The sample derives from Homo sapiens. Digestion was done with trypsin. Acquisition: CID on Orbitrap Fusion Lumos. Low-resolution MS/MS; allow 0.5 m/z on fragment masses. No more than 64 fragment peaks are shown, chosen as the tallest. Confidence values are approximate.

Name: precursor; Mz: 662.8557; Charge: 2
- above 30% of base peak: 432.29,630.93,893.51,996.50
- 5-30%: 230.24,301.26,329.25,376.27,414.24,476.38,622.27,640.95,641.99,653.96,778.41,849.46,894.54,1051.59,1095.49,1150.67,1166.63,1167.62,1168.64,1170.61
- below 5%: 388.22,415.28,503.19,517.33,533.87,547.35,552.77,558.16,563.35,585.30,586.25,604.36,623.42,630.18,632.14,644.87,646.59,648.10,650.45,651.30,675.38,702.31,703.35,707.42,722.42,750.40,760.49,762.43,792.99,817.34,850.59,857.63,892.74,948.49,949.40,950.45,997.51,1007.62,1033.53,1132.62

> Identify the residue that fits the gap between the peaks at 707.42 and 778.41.
A gap of 70.99 fits alanine (A), residue mass 71.04.

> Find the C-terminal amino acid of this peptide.
That is arginine (R).

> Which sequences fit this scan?
(tmt)-VFSSGADGTVR (confidence 0.99)

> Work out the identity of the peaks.
a1 301.26; b1 329.25; y4-H2O 414.24; y4 432.29; b2 476.38; b3 563.35; b4 650.45; b4 M+1 651.30; p-H2O^2 653.96; y7 675.38; b5 707.42; b6-H2O 760.49; y8 762.43; b6 778.41; y9 849.46; y9 M+1 850.59; b7 893.51; b7 M+1 894.54; b8 950.45; y10 996.50; y10 M+1 997.51; b9-H2O 1033.53; b9 1051.59; b10-H2O 1132.62; b10 1150.67